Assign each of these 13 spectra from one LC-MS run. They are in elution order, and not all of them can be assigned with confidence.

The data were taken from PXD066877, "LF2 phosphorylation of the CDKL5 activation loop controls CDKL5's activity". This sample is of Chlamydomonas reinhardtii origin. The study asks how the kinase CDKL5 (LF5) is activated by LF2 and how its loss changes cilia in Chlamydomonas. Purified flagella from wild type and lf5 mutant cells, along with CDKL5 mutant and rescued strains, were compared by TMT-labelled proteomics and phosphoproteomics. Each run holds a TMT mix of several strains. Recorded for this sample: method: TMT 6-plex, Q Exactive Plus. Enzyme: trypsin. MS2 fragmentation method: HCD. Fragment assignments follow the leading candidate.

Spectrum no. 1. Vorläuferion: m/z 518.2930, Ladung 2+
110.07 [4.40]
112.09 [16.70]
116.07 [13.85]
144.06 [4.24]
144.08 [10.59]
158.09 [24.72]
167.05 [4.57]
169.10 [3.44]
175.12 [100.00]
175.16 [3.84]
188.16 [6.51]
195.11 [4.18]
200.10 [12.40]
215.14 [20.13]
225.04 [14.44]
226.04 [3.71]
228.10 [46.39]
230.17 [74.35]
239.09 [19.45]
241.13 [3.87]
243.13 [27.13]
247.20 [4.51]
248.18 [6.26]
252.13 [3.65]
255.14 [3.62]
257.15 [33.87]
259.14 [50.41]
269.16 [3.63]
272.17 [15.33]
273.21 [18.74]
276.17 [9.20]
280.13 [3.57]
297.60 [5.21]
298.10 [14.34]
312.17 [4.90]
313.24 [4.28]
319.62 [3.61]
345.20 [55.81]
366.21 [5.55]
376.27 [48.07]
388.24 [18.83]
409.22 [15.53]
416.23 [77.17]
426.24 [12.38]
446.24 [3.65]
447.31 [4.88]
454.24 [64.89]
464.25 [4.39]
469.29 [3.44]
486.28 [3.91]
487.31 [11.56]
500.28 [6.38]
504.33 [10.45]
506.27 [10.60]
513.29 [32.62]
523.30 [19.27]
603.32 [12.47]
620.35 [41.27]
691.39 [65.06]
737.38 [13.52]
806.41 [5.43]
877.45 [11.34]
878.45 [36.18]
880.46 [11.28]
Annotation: 112.09 -> imm. R-NH3; 158.09 -> y1-NH3; 169.10 -> int. AP; 175.12 -> y1; 195.11 -> int. PP; 230.17 -> cleaved tag; 252.13 -> int. PPG; 312.17 -> y3-NH3; 345.20 -> b1; 388.24 -> a2; 409.22 -> y4-NH3; 416.23 -> b2; 426.24 -> y4; 446.24 -> int. PPPPG; 506.27 -> y5-NH3; 513.29 -> b3; 523.30 -> y5; 603.32 -> y6-NH3; 620.35 -> y6; 691.39 -> y7
Top hit: [+229.1629]-DAPPPPGR
Match probability: 0.75

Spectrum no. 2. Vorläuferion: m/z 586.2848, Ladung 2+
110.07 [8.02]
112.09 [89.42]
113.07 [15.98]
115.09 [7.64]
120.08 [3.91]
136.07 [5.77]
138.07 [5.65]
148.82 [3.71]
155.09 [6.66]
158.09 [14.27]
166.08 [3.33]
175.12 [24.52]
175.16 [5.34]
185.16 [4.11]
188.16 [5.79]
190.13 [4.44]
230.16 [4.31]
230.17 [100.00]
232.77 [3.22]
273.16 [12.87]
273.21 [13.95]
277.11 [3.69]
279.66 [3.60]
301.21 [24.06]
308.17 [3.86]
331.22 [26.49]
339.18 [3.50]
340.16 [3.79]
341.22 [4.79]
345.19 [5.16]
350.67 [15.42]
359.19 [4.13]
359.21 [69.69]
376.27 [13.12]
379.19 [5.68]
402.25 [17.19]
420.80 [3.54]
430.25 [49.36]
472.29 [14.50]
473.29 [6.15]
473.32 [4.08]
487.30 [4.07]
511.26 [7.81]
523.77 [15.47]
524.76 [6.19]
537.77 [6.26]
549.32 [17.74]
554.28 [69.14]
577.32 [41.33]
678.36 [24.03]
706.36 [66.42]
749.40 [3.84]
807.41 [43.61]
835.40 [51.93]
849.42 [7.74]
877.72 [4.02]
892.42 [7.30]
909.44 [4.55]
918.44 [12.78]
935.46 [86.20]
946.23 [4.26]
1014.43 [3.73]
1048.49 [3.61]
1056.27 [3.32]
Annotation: nothing assigned
Top hit: no peptide assigned

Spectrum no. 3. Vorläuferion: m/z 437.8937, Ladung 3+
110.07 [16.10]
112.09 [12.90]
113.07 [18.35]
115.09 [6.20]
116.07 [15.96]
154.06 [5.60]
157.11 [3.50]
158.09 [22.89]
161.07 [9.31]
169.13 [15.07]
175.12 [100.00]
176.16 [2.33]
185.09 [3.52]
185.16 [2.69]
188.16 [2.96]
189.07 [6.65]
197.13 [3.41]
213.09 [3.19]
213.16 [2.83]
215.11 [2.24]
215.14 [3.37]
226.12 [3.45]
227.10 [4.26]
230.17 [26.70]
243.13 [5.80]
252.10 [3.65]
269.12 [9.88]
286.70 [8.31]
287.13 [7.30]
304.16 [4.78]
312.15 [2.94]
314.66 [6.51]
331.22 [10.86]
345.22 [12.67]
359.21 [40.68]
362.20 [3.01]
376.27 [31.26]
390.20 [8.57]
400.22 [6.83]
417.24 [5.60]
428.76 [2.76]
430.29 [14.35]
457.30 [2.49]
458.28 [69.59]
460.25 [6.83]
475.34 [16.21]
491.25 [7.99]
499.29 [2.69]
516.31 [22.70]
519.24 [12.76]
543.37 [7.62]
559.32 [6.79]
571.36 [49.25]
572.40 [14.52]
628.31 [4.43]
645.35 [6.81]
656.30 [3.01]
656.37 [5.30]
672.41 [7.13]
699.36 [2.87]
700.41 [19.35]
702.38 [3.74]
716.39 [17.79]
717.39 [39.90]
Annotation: 110.07 -> imm. H; 112.09 -> imm. R-NH3; 157.11 -> y1-H2O; 158.09 -> y1-NH3; 175.12 -> y1; 215.11 -> y2-NH3; 230.17 -> cleaved tag; 312.15 -> int. PVD; 345.22 -> y3; 362.20 -> a1; 390.20 -> b1; 460.25 -> y4; 491.25 -> a2; 519.24 -> b2; 559.32 -> y5; 628.31 -> a3; 656.30 -> b3; 656.37 -> y6
Top hit: [+229.1629]-C[+57.0215]EHPVDLGR
Match probability: 0.90

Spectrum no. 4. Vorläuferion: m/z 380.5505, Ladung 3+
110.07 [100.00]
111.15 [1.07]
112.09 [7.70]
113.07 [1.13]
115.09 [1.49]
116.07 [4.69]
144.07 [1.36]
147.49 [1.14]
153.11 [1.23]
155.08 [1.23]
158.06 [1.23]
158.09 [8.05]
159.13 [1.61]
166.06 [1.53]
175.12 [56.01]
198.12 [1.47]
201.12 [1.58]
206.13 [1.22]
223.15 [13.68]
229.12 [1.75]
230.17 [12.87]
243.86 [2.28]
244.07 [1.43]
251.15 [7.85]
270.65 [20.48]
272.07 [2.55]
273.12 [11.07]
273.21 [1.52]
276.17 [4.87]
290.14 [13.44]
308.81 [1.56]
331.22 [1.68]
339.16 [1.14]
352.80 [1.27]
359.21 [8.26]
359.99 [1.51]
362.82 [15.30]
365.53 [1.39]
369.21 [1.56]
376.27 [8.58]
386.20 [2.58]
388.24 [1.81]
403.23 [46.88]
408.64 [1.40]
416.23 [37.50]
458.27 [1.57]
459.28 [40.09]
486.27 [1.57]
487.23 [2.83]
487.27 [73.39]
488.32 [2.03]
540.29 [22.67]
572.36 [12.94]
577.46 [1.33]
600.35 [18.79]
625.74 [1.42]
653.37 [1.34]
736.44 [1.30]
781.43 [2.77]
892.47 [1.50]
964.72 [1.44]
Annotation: 110.07 -> imm. H; 112.09 -> imm. R-NH3; 158.09 -> y1-NH3; 175.12 -> y1; 201.12 -> int. ID-CO; 223.15 -> int. IH-CO; 229.12 -> int. ID; 230.17 -> cleaved tag; 251.15 -> int. IH; 270.65 -> y4++; 273.12 -> y2-NH3; 290.14 -> y2; 331.22 -> a1; 359.21 -> b1; 369.21 -> b5++; 386.20 -> y3-NH3; 388.24 -> a2; 403.23 -> y3; 416.23 -> b2; 459.28 -> a3; 487.27 -> b3; 540.29 -> y4; 572.36 -> a4; 600.35 -> b4; 653.37 -> y5; 781.43 -> y7
Top hit: [+229.1629]-EGAIHIDR
Match probability: 0.95

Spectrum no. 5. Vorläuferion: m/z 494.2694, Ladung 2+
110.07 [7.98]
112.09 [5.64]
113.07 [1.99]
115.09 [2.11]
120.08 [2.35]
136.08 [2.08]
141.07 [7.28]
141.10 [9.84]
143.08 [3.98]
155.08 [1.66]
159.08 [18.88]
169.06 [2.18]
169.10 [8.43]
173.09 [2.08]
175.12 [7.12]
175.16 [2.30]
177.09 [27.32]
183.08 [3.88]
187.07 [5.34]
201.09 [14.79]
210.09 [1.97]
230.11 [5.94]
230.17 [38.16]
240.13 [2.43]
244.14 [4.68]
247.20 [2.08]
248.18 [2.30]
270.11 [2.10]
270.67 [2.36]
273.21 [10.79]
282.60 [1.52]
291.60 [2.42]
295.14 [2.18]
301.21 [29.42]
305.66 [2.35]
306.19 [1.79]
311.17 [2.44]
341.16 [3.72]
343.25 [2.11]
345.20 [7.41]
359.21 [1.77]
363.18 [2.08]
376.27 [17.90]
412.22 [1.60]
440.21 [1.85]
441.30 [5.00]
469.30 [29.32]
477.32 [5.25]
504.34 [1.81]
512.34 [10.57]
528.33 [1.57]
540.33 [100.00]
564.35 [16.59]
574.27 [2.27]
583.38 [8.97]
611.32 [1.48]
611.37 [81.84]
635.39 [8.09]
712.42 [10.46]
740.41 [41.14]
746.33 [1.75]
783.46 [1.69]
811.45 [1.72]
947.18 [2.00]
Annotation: 115.09 -> int. AA-CO; 141.10 -> int. PA-CO; 143.08 -> int. AA; 159.08 -> y2-H2O; 169.10 -> int. PA; 173.09 -> int. AE-CO; 177.09 -> y2; 183.08 -> int. AE-H2O; 201.09 -> int. AE; 230.11 -> y3-H2O; 230.17 -> cleaved tag; 240.13 -> int. PAA; 273.21 -> a1; 301.21 -> b1; 311.17 -> int. PAAA; 440.21 -> int. PAAAE; 441.30 -> a3; 469.30 -> b3; 512.34 -> a4; 540.33 -> b4; 583.38 -> a5; 611.37 -> b5; 712.42 -> a6; 740.41 -> b6; 783.46 -> a7; 811.45 -> b7
Top hit: [+229.1629]-APAAAEASA
Match probability: 0.85

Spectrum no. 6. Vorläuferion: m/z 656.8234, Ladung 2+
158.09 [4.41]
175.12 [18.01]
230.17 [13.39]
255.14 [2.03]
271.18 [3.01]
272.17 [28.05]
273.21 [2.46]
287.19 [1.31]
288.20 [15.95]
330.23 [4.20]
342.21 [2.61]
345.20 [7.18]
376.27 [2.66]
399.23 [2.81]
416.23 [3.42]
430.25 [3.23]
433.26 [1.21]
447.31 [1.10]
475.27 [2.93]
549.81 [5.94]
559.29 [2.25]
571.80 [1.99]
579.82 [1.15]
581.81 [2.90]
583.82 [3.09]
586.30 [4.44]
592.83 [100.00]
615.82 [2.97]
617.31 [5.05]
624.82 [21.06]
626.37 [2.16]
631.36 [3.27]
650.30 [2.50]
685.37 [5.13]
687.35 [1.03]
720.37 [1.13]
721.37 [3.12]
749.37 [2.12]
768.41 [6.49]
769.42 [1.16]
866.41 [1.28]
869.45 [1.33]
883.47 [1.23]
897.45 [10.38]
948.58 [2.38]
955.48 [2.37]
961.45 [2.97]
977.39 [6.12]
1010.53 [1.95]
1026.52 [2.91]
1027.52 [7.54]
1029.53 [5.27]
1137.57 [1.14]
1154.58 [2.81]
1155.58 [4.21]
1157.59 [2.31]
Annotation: 158.09 -> y1-NH3; 175.12 -> y1; 230.17 -> cleaved tag; 271.18 -> y2-NH3; 287.19 -> b1; 288.20 -> y2; 399.23 -> y3-H2O; 416.23 -> b2; 475.27 -> a3; 586.30 -> b4-CH4SO; 624.82 -> precursor-CH4SO++; 650.30 -> b4; 685.37 -> b5-CH4SO; 721.37 -> a5; 749.37 -> b5; 961.45 -> b7-CH4SO
Top hit: [+229.1629]-GESM[+15.9949]VM[+15.9949]ELR
Match probability: 0.75

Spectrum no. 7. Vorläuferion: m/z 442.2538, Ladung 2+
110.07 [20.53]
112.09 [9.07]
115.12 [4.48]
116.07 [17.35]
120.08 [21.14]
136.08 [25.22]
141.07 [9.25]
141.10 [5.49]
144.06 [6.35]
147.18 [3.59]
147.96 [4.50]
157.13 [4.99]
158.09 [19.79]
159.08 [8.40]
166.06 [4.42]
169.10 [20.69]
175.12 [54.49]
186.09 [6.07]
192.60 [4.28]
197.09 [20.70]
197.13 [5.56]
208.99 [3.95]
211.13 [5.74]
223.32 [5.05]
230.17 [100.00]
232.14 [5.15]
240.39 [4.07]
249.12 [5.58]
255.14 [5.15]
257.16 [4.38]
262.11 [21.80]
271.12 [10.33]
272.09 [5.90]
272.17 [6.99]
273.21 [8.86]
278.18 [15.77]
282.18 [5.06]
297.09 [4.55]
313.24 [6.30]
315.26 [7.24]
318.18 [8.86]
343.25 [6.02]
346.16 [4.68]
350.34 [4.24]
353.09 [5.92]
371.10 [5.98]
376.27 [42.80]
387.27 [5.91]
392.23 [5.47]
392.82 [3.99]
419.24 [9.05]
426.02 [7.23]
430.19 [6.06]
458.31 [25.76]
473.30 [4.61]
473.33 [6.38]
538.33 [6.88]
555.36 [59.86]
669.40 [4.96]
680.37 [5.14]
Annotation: 112.09 -> imm. R-NH3; 116.07 -> a1; 144.06 -> b1; 158.09 -> y1-NH3; 175.12 -> y1; 197.09 -> b2-H2O; 257.16 -> y2-NH3; 278.18 -> y5++; 282.18 -> int. PAL; 387.27 -> y3; 458.31 -> y4; 538.33 -> y5-NH3; 555.36 -> y5; 669.40 -> y6
Top hit: [+42.0106]-TANPALVR
Match probability: 0.90

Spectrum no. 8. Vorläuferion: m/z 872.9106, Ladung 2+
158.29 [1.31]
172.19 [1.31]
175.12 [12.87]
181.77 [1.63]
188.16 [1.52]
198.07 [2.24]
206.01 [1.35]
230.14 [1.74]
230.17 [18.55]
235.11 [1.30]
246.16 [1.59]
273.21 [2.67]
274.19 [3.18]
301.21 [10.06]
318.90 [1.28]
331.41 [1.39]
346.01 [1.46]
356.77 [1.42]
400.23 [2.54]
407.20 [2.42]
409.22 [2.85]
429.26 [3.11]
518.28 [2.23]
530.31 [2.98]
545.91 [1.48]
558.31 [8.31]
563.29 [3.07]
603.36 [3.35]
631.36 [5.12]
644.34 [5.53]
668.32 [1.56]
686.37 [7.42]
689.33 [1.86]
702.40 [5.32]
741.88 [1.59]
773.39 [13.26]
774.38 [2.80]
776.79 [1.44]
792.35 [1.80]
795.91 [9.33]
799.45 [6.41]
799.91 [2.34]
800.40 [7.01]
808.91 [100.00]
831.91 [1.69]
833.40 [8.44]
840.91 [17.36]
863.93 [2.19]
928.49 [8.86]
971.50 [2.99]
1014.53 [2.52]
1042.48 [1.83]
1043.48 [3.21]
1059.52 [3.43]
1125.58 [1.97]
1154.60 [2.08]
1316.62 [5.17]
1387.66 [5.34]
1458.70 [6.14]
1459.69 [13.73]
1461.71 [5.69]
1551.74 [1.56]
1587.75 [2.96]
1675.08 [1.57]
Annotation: 175.12 -> y1; 230.17 -> cleaved tag; 246.16 -> y2; 273.21 -> a1; 301.21 -> b1; 409.22 -> y3; 429.26 -> b2; 530.31 -> a3; 558.31 -> b3; 686.37 -> b4; 799.45 -> b5; 840.91 -> precursor-CH4SO++; 928.49 -> b6; 1125.58 -> b8-CH4SO
Top hit: [+229.1629]-AQEQLENM[+15.9949]M[+15.9949]YAR
Match probability: 0.85
Looks chimeric with: [+229.1629]-SGSGLAPGDEPSGEVR, charge 2, m/z 872.44; its peaks: 274.19 -> y2; 518.28 -> b4; 631.36 -> b5; 644.34 -> y6; 702.40 -> b6; 971.50 -> b9; 1042.48 -> y10

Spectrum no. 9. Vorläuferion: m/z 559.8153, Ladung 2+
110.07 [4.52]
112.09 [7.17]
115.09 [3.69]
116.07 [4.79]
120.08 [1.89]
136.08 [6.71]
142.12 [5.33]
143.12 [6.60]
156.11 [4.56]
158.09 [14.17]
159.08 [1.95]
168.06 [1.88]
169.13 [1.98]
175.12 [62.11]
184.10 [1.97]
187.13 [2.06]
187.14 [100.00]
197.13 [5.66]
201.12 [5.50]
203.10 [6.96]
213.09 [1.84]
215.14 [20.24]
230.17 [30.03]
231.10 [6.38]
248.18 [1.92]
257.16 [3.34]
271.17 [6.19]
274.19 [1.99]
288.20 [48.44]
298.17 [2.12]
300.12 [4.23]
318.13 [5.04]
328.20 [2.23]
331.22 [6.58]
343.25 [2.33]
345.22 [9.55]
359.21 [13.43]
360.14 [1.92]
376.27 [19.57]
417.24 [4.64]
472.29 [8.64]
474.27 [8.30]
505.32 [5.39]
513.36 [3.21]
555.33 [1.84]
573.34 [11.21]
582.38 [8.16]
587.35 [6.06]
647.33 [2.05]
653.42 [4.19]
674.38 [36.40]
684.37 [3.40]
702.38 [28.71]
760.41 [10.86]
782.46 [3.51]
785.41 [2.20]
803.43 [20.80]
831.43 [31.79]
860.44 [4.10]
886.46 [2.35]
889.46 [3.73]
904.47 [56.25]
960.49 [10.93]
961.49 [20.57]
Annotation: 112.09 -> imm. R-NH3; 158.09 -> y1-NH3; 175.12 -> y1; 230.17 -> cleaved tag; 271.17 -> y2-NH3; 288.20 -> y2; 331.22 -> a1; 359.21 -> b1; 360.14 -> int. TEE; 417.24 -> y3; 472.29 -> b2; 555.33 -> b3-H2O; 573.34 -> b3; 647.33 -> y5; 684.37 -> b4-H2O; 702.38 -> b4; 760.41 -> y6; 803.43 -> a5; 831.43 -> b5
Top hit: [+229.1629]-ELTEEIR
Match probability: 0.90

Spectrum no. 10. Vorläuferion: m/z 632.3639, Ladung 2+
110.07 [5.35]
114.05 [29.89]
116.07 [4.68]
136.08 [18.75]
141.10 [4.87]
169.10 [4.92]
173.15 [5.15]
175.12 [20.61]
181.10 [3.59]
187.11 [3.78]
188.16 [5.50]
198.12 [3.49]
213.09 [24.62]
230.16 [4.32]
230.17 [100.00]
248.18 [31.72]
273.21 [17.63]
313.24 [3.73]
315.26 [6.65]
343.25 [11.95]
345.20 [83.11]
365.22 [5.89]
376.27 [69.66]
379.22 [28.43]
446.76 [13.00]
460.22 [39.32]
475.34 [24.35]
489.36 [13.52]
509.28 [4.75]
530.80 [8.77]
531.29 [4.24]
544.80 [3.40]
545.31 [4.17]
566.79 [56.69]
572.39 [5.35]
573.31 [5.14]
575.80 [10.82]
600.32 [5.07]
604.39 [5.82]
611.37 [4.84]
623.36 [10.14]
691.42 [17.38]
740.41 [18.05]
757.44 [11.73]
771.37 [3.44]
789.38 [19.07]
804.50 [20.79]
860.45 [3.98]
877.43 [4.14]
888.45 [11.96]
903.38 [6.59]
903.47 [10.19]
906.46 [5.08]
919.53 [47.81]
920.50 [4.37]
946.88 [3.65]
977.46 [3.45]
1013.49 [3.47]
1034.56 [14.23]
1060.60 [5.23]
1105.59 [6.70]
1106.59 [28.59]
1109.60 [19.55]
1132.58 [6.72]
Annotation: nothing assigned
Top hit: none found

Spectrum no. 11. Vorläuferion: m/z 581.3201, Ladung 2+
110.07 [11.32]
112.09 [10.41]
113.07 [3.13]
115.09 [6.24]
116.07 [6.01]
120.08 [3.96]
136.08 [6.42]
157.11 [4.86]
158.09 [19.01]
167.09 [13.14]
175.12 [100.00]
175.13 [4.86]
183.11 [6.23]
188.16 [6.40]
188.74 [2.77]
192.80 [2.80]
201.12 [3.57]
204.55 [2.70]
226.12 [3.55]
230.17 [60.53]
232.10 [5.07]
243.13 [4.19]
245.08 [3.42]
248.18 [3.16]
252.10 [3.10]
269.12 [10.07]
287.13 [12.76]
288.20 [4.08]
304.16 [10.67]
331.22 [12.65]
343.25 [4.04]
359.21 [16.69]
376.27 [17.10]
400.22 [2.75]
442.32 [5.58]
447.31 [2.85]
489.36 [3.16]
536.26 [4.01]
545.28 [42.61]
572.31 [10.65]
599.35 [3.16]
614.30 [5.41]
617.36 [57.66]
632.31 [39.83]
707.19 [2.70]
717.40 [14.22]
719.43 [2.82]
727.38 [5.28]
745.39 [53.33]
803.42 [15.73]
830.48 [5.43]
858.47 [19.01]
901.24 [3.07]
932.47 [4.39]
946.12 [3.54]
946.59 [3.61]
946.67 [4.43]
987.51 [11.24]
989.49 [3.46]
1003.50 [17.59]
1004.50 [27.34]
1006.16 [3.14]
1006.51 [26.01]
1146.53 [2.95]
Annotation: 112.09 -> imm. R-NH3; 157.11 -> y1-H2O; 158.09 -> y1-NH3; 175.12 -> y1; 183.11 -> int. SL-H2O; 201.12 -> int. SL; 230.17 -> cleaved tag; 243.13 -> int. LE; 287.13 -> y2-NH3; 304.16 -> y2; 331.22 -> a1; 359.21 -> b1; 400.22 -> y3-NH3; 545.28 -> b3; 572.31 -> precursor-H2O++; 599.35 -> y5-H2O; 614.30 -> b4-H2O; 617.36 -> y5; 632.31 -> b4; 717.40 -> a5; 727.38 -> b5-H2O; 745.39 -> b5; 803.42 -> y7; 830.48 -> a6; 858.47 -> b6; 987.51 -> b7
Top hit: [+229.1629]-EADSLLER
Match probability: 0.85

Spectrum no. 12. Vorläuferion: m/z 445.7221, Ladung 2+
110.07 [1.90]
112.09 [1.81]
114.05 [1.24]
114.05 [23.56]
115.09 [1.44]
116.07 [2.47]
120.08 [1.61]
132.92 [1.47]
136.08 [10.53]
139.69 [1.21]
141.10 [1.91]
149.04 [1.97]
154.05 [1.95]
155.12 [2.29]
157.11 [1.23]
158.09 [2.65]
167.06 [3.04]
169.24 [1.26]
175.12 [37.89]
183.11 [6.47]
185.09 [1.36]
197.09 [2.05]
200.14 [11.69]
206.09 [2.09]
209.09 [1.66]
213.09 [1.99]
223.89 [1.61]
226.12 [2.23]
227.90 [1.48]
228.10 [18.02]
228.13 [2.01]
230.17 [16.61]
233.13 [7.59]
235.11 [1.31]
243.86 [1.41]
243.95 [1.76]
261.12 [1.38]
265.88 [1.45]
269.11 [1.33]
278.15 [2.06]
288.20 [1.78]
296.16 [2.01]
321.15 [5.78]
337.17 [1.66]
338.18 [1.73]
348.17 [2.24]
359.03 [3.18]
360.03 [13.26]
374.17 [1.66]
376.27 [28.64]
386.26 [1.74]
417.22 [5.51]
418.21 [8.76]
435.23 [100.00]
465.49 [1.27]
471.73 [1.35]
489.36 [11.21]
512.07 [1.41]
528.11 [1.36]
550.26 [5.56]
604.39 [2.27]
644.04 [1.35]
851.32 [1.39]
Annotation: 112.09 -> imm. R-NH3; 114.05 -> b1; 136.08 -> imm. Y; 157.11 -> y1-H2O; 158.09 -> y1-NH3; 175.12 -> y1; 185.09 -> int. DP-CO; 200.14 -> int. NI-CO; 213.09 -> int. DP; 228.10 -> b2; 228.13 -> int. NI; 233.13 -> int. PY-CO; 261.12 -> int. PY; 321.15 -> y2-NH3; 338.18 -> y2; 417.22 -> y3-H2O; 418.21 -> y3-NH3; 435.23 -> y3; 550.26 -> y4
Top hit: [+42.0106]-ANIDPYR
Match probability: 0.90

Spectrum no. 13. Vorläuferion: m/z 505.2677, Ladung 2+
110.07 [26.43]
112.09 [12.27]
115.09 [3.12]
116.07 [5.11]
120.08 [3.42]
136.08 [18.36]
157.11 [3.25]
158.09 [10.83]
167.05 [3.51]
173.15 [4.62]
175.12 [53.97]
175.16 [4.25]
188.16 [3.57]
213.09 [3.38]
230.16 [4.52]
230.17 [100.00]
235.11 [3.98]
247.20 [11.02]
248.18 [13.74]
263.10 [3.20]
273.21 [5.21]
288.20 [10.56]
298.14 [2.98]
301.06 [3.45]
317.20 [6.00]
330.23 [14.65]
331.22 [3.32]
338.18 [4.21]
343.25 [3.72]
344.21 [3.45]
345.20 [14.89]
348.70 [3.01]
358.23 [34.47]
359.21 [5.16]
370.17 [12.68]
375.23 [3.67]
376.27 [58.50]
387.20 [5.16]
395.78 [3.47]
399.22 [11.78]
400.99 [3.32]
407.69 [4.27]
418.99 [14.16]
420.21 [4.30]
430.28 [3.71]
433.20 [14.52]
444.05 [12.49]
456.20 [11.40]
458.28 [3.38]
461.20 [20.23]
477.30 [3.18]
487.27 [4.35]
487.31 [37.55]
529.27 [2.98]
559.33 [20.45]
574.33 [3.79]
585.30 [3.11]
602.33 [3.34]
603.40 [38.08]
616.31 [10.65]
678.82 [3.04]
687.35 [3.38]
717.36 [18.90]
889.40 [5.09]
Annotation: nothing assigned
Top hit: no confident match